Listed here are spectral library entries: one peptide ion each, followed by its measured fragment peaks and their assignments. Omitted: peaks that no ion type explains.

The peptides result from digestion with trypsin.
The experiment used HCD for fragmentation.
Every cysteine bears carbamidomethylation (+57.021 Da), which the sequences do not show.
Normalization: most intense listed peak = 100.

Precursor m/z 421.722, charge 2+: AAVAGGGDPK
115.087=14 <a2>
129.102=51 <y1-H2O>
130.086=13 <y1-NH3>
143.081=21 <b2>
143.118=11 <int(AV-CO)>
147.113=27 <y1>
171.113=9 <int(AV)>
226.155=12 <y2-H2O>
242.150=26 <b3>
244.165=100 <y2>
287.098=7 <int(GGGD)>
313.187=3 <b4>
399.187=4 <y4-NH3>
416.213=2 <y4>
473.235=4 <y5>
530.256=35 <y6>
601.293=45 <y7>
700.361=10 <y8>
Reliability: 0.99

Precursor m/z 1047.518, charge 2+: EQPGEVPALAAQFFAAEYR
175.119=2 <y1>
229.118=2 <int(EV)>
240.098=3 <b2-H2O>
258.108=4 <b2>
284.124=24 <int(PGE)>
286.139=2 <int(GEV)>
338.182=4 <y2>
383.192=24 <int(PGEV)>
394.172=2 <b4-H2O>
467.225=2 <y3>
523.215=3 <b5-H2O>
538.261=3 <y4>
541.224=2 <b5>
609.299=2 <y5>
622.283=2 <b6-H2O>
640.293=6 <b6>
727.875=4 <y13 2+>
756.368=4 <y6>
903.435=5 <y7>
918.967=11 <y17 2+>
1031.495=6 <y8>
1102.530=11 <y9>
1173.568=15 <y10>
1357.688=5 <y12>
1454.740=100 <y13>
1553.807=10 <y14>
1836.925=9 <y17>
Reliability: 0.99

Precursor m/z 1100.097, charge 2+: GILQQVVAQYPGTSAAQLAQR
175.118=8 <y1>
284.196=6 <b3>
356.192=5 <int(QQV)>
370.208=14 <int(LQQ)>
374.214=11 <y3>
398.239=5 <int(QVVA)>
412.255=7 <b4>
455.260=6 <int(QQVV)>
469.276=8 <int(LQQV)>
487.298=9 <y4>
540.313=13 <b5>
611.387=7 <a6>
621.372=6 <b6-H2O>
622.355=10 <b6-NH3>
639.381=25 <b6>
686.393=6 <y6>
738.449=15 <b7>
757.428=9 <y7>
809.487=12 <b8>
844.463=11 <y8>
937.545=11 <b9>
1002.534=10 <y10>
1262.646=92 <y12>
1373.681=13 <y13-NH3>
1390.704=55 <y13>
1461.741=100 <y14>
1560.809=75 <y15>
1659.879=24 <y16>
1787.935=10 <y17>
Reliability: 0.99

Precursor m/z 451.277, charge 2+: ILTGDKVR
158.092=9 <y1-NH3>
175.119=45 <y1>
199.180=43 <a2>
227.175=17 <b2>
338.193=23 <y6 2+>
385.729=9 <y7-H2O 2+>
394.734=10 <y7 2+>
402.282=14 <y3>
517.308=8 <y4>
574.330=26 <y5>
675.377=100 <y6>
788.462=17 <y7>
Reliability: 0.99